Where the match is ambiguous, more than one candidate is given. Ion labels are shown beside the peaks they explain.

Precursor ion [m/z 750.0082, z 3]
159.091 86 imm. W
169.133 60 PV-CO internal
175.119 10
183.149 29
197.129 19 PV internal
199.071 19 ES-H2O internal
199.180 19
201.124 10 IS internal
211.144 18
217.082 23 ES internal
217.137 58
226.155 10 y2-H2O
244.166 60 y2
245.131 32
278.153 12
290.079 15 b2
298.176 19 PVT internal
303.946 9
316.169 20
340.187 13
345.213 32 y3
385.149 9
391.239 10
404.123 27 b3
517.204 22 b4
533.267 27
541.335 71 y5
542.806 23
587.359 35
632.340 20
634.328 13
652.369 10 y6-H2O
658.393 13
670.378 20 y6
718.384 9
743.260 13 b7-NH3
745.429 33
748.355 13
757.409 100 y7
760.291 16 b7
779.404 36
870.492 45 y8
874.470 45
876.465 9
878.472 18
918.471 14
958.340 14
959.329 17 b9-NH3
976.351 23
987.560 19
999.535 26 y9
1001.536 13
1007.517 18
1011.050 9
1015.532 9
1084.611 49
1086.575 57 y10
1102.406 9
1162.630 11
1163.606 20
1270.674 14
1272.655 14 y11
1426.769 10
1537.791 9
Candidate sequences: {"C(+57.02)ENLGGESEWSEISEPVTPK": "near certain"}
Modifications: carbamidomethylation on C1 | Formula: C95H146N24O37S | Theoretical neutral mass: 2247.0001 Da | Explained intensity: 51% | Cleavages seen: 13 of 19 | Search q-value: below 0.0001 | Taxon: Mus musculus | Measured neutral mass: 2247.003 Da
Probably mixed in: LIKVEKPLYGVEVFVGETAR [z=3] - y1 (175.119), y5 (533.267), y6 (632.340), y7 (779.404), y8 (878.472), y9 (1007.517), y11 (1163.606)

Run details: Organism: Mus musculus. The sample was digested using trypsin. These are HCD spectra acquired on Q Exactive HF.